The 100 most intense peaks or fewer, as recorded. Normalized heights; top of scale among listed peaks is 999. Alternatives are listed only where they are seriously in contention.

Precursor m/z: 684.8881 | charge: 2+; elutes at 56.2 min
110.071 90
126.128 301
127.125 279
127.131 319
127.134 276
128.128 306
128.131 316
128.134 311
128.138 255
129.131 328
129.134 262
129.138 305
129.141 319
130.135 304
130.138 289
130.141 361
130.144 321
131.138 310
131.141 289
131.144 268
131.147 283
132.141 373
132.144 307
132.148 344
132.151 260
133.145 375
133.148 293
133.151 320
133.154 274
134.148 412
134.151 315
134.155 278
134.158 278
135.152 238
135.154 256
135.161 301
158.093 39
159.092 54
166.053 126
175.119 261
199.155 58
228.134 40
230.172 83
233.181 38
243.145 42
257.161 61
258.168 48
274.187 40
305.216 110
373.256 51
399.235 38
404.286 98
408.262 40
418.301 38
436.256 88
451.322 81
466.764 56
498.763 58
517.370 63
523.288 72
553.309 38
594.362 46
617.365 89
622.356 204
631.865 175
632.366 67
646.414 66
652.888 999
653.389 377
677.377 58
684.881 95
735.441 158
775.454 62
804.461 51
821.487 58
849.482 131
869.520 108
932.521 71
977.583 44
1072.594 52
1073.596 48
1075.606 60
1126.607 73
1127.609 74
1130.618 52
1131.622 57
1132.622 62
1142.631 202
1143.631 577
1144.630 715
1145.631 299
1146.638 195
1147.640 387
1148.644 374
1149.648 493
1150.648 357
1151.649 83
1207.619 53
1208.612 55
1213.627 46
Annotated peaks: 175.119 (y1); 274.187 (y2); 373.256 (y3); 436.256 (b1); 523.288 (b2); 622.356 (b3); 735.441 (b4); 849.482 (b5); 158.093 (y1-NH3); 257.161 (y2-NH3); 869.520 (y8-CH4SO); 932.521 (b6-CH4SO); 408.262 (a1); 594.362 (a3); 821.487 (a5); 652.888 (prec-CH4SO 2+); 305.216 (tag ion); 126.128 (reporter ion); 127.125 (reporter ion); 127.131 (reporter ion); 127.134 (reporter ion); 128.128 (reporter ion); 128.131 (reporter ion); 128.134 (reporter ion); 128.138 (reporter ion); 129.131 (reporter ion); 129.134 (reporter ion); 129.138 (reporter ion); 129.141 (reporter ion); 130.135 (reporter ion); 130.138 (reporter ion); 130.141 (reporter ion); 130.144 (reporter ion); 131.138 (reporter ion); 131.141 (reporter ion); 131.144 (reporter ion); 131.147 (reporter ion); 132.141 (reporter ion); 132.144 (reporter ion); 132.148 (reporter ion); 132.151 (reporter ion); 133.145 (reporter ion); 133.148 (reporter ion); 133.151 (reporter ion); 133.154 (reporter ion); 134.148 (reporter ion); 134.151 (reporter ion); 134.155 (reporter ion); 134.158 (reporter ion); 135.152 (reporter ion); 135.154 (reporter ion); 135.161 (reporter ion); 653.389 (prec-CH4SO 2+ iso1)
Ranked matches: {"[TMTpro]-MSVLNM[Oxidation]VVR": "almost certain, 99%"}
Modified residues: a TMTpro tag on the N-terminus and oxidation on M6 | Formula: C52[13C]7H106N14[15N]2O16S2 | Explained intensity: 69% | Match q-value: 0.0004 | Protein: Pre-rRNA-processing protein TSR1 homolog (TSR1, Q2NL82) | Neutral mass: 1367.762 Da | Order taken from the database: none

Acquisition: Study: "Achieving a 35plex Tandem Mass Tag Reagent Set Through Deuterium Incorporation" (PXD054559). The biological source of the sample is Homo sapiens. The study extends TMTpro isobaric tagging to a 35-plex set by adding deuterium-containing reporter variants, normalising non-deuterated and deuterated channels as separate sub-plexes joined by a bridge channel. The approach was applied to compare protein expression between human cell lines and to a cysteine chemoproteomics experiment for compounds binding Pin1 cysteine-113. Experimental condition: material: cells. The protein sample was treated with trypsin for digestion. The fragments were produced by HCD.